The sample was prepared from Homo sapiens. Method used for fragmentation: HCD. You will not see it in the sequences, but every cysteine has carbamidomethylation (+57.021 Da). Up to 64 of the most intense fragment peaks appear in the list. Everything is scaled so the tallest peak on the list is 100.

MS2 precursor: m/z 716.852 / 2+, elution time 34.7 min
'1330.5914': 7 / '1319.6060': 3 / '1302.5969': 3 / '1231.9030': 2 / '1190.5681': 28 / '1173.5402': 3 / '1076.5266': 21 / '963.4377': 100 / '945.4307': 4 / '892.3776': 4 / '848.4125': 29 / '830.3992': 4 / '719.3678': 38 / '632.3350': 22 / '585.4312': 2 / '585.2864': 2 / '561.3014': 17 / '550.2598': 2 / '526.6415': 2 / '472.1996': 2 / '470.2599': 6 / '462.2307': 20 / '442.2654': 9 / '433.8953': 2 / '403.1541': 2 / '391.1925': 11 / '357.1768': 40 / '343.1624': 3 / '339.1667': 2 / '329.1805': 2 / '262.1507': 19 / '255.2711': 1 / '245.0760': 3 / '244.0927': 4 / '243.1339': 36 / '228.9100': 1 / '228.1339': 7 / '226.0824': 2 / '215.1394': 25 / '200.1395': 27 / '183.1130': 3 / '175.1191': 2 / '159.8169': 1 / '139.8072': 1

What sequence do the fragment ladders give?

The neutral mass calculated from the precursor m/z 716.852 and charge 2+ is 1431.689 Da.

y series, C-terminal residue first, counted from water plus a proton (19.018):
y1 175.1191: +156.1013 = R
y2 262.1507: +87.0316 = S
y3 391.1925: +129.0418 = E
y4 462.2307: +71.0382 = A
y5 561.3014: +99.0707 = V
y6 632.3350: +71.0336 = A
y7 719.3678: +87.0328 = S
y8 848.4125: +129.0447 = E
y9 963.4377: +115.0252 = D
y10 1076.5266: +113.0889 = L/I
y11 1190.5681: +114.0415 = N
y12 1319.6060: +129.0379 = E
Going from the last y ion to the whole peptide (MH+): 113.09 = L/I

b-ion series, N-terminus onward, starting at 1.007 (a proton):
b2 243.1339: +242.1266 = possibly E + L/I, or K + N (order not shown)
b3 357.1768: +114.0429 = N
b4 470.2599: +113.0831 = L/I
b5 585.2864: +115.0265 = D

So the match is LENIDESAVAESR, and its mass works out to 1431.684 Da. Note that the steps do not separate L from I.

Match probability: 99%
Peak assignments: 175.1191 -> y1+; 200.1395 -> internal-NI-CO; 215.1394 -> a2+; 226.0824 -> internal-EN-H2O; 228.1339 -> internal-NI; 243.1339 -> b2+; 244.0927 -> internal-EN; 245.0760 -> internal-DE; 262.1507 -> y2+; 329.1805 -> a3+; 339.1667 -> b3-H2O+; 343.1624 -> internal-NID; 357.1768 -> b3+; 391.1925 -> y3+; 442.2654 -> a4+; 462.2307 -> y4+; 470.2599 -> b4+; 561.3014 -> y5+; 585.2864 -> b5+; 632.3350 -> y6+; 719.3678 -> y7+; 830.3992 -> y8-H2O+; 848.4125 -> y8+; 945.4307 -> y9-H2O+; 963.4377 -> y9+; 1076.5266 -> y10+; 1173.5402 -> y11-NH3+; 1190.5681 -> y11+; 1319.6060 -> y12+